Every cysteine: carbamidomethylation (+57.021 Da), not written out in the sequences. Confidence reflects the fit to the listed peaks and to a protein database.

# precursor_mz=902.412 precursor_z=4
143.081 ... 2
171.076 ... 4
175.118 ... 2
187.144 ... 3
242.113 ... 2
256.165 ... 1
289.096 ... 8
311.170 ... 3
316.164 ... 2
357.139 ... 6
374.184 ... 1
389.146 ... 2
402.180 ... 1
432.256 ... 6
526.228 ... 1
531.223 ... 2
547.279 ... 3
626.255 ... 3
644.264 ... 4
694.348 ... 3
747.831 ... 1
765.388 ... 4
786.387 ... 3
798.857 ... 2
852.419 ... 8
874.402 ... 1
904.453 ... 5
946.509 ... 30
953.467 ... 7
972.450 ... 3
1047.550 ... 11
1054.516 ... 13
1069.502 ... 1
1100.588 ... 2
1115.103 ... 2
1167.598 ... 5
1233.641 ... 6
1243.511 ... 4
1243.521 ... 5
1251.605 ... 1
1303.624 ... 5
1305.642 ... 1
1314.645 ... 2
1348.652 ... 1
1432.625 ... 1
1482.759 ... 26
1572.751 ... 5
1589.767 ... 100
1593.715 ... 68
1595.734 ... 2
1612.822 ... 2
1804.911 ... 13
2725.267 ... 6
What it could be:
* AGCLEYSTPQGQDCGHTYVPAFITTSAFN[Deamidated]KER - highly likely, 90%
Modifications: deamidation on N29 | Formula: C156H232N42O53S2 | Bonds covered: 14 of 31 | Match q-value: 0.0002 | From protein: Somatomedin-B and thrombospondin type-1 domain-containing protein (SBSPON, Q8IVN8) | Protein positions: 119-150 | Taxon: Homo sapiens | Order not shown by the fragments: A1-C3, Y6-T8, P9-V19, P20-F22, K30-E31
Annotated peaks:
143.081 ... 2 [none]
171.076 ... 4 [none]
175.118 ... 2 [y1]
187.144 ... 3 [none]
242.113 ... 2 [none]
256.165 ... 1 [none]
289.096 ... 8 [b3]
311.170 ... 3 [none]
316.164 ... 2 [PAF internal]
357.139 ... 6 [none]
374.184 ... 1 [a4]
389.146 ... 2 [none]
402.180 ... 1 [b4]
432.256 ... 6 [y3]
526.228 ... 1 [PQGQD internal]
531.223 ... 2 [b5]
547.279 ... 3 [y4]
626.255 ... 3 [none]
644.264 ... 4 [none]
694.348 ... 3 [y5]
747.831 ... 1 [none]
765.388 ... 4 [y6]
786.387 ... 3 [none]
798.857 ... 2 [none]
852.419 ... 8 [y7]
874.402 ... 1 [none]
904.453 ... 5 [none]
946.509 ... 30 [none]
953.467 ... 7 [y8]
972.450 ... 3 [none]
1047.550 ... 11 [none]
1054.516 ... 13 [y9]
1069.502 ... 1 [none]
1100.588 ... 2 [none]
1115.103 ... 2 [none]
1167.598 ... 5 [y10]
1233.641 ... 6 [none]
1243.511 ... 4 [none]
1243.521 ... 5 [none]
1251.605 ... 1 [none]
1303.624 ... 5 [none]
1305.642 ... 1 [none]
1314.645 ... 2 [none]
1348.652 ... 1 [none]
1432.625 ... 1 [none]
1482.759 ... 26 [y13]
1572.751 ... 5 [none]
1589.767 ... 100 [none]
1593.715 ... 68 [none]
1595.734 ... 2 [none]
1612.822 ... 2 [none]
1804.911 ... 13 [none]
2725.267 ... 6 [y24]

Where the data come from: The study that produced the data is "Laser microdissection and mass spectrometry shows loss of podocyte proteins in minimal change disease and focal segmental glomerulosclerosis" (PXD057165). Sample: Homo sapiens. Conditions of this sample: material: kidney glomeruli (laser-microdissected, FFPE biopsy); clinical group: membranous nephropathy. Enzyme used for proteolysis: trypsin. The peptides were measured on Q Exactive.